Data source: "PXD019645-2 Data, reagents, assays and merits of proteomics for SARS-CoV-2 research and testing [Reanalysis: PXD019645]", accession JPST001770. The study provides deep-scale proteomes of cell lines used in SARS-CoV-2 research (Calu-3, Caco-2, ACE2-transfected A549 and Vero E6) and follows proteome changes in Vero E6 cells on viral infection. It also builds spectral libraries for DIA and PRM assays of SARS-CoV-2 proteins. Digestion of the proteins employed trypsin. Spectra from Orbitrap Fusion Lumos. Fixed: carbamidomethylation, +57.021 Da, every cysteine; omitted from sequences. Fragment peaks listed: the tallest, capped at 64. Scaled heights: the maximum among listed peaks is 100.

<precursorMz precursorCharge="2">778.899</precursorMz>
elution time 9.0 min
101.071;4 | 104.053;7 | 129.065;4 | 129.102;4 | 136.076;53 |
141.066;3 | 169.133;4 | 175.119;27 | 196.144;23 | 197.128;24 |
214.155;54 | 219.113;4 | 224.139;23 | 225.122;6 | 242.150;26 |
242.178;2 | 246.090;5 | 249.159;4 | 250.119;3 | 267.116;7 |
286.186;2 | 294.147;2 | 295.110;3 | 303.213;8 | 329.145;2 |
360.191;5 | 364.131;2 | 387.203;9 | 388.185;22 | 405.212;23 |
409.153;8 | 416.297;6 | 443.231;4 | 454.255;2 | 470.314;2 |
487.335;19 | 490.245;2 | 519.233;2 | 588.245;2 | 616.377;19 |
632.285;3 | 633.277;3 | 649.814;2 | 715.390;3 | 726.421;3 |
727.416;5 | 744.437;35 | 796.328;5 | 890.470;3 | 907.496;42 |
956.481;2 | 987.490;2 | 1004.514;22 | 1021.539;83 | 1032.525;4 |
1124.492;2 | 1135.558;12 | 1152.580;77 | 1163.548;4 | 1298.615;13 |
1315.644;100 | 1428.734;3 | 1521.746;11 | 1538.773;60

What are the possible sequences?
1) QLYMNYQEALKR (0.99)

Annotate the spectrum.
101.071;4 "a1" | 104.053;7 "imm M" | 129.065;4 "?" | 129.102;4 "?" | 136.076;53 "imm Y" |
141.066;3 "?" | 169.133;4 "?" | 175.119;27 "y1" | 196.144;23 "?" | 197.128;24 "?" |
214.155;54 "a2" | 219.113;4 "?" | 224.139;23 "b2-H2O" | 225.122;6 "b2-NH3" | 242.150;26 "b2" |
242.178;2 "?" | 246.090;5 "MN internal" | 249.159;4 "?" | 250.119;3 "?" | 267.116;7 "YM-CO internal" |
286.186;2 "y2-NH3" | 294.147;2 "?" | 295.110;3 "YM internal" | 303.213;8 "y2" | 329.145;2 "QEA internal" |
360.191;5 "?" | 364.131;2 "?" | 387.203;9 "b3-H2O" | 388.185;22 "b3-NH3" | 405.212;23 "b3" |
409.153;8 "YMN internal" | 416.297;6 "y3" | 443.231;4 "?" | 454.255;2 "y7^2" | 470.314;2 "?" |
487.335;19 "y4" | 490.245;2 "?" | 519.233;2 "?" | 588.245;2 "?" | 616.377;19 "y5" |
632.285;3 "b5-H2O" | 633.277;3 "?" | 649.814;2 "y10-NH3^2" | 715.390;3 "?" | 726.421;3 "y6-H2O" |
727.416;5 "?" | 744.437;35 "y6" | 796.328;5 "b6-NH3" | 890.470;3 "y7-NH3" | 907.496;42 "y7" |
956.481;2 "?" | 987.490;2 "?" | 1004.514;22 "y8-NH3" | 1021.539;83 "y8" | 1032.525;4 "?" |
1124.492;2 "?" | 1135.558;12 "y9-NH3" | 1152.580;77 "y9" | 1163.548;4 "?" | 1298.615;13 "y10-NH3" |
1315.644;100 "y10" | 1428.734;3 "y11" | 1521.746;11 "?" | 1538.773;60 "?"

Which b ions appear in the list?
b2 and b3.